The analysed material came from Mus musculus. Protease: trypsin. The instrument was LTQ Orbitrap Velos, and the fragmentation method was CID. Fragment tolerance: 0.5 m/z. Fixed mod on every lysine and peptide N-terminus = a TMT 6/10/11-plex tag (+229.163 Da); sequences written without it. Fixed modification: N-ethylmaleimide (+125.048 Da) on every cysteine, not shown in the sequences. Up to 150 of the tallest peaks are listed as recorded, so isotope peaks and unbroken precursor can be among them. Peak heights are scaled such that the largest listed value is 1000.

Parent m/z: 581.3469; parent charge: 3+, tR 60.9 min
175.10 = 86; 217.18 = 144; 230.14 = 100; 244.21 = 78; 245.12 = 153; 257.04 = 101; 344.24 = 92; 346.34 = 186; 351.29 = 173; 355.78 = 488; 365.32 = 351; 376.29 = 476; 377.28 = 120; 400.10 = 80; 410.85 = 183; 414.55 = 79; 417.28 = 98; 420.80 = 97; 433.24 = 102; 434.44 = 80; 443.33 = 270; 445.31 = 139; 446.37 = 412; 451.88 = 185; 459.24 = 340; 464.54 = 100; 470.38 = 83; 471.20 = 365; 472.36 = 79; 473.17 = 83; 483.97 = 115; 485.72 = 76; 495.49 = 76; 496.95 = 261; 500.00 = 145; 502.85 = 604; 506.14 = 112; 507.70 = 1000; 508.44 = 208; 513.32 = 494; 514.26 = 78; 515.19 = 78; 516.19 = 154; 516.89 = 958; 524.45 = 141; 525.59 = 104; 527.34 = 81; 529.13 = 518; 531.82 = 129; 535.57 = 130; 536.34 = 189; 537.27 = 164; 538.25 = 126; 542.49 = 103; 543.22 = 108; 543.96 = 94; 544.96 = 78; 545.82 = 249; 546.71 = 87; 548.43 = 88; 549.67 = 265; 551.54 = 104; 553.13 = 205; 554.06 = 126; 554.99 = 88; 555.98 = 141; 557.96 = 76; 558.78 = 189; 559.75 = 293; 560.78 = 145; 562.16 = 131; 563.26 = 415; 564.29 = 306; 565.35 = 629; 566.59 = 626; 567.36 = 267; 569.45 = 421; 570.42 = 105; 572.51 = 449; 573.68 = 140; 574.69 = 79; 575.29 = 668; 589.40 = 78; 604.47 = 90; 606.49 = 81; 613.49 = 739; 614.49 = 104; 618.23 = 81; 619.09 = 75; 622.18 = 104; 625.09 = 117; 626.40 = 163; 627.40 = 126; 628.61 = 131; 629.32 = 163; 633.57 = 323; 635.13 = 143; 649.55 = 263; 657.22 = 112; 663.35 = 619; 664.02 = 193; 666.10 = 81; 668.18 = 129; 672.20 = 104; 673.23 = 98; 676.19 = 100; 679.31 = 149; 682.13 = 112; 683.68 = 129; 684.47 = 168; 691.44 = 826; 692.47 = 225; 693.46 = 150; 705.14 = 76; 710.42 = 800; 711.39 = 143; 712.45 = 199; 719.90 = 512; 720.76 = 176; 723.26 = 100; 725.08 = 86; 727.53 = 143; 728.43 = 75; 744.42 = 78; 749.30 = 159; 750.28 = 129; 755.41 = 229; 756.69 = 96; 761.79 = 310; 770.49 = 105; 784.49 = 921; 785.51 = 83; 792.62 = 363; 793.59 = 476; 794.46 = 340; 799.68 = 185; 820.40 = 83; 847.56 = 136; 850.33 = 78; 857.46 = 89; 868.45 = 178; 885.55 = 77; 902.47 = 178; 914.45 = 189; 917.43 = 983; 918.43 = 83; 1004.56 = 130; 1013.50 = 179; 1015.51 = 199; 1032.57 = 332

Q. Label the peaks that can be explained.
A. 175.10 is y1+ +R | 417.28 is y3+ +LE | 516.19 is y4+ +V | 613.49 is y5+ +P | 710.42 is y6+ +P | 355.78 is y6++ | 857.46 is y7+ +F | 914.45 is y8+ +G | 1013.50 is y9+ +V | 628.61 is y11++ +LE | 244.21 is b2++ +TR | 365.32 is b4++ +LE | 885.55 is b6+ +VG | 443.33 is b6++ | 1032.57 is b7+ +F | 516.89 is b7++ | 565.35 is b8++ +P | 663.35 is b10++ +PV | 719.90 is b11++ +L | 784.49 is b12++ +E | 459.24 is a2+ | 575.29 is precursor-H2O+++ | 614.49 is y5+ isotope | 711.39 is y6+ isotope

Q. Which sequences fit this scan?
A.
#1 TRLEVGFPPVLER (confidence 99%)

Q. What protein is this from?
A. Coenzyme Q-binding protein COQ10 homolog B, mitochondrial (Coq10b, Q3THF9), residues 125 to 137.

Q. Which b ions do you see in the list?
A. b2, b4, b6, b7, b8, b10, b11 and b12.

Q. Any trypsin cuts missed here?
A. Missed cleavages: 1; C-terminal to R2.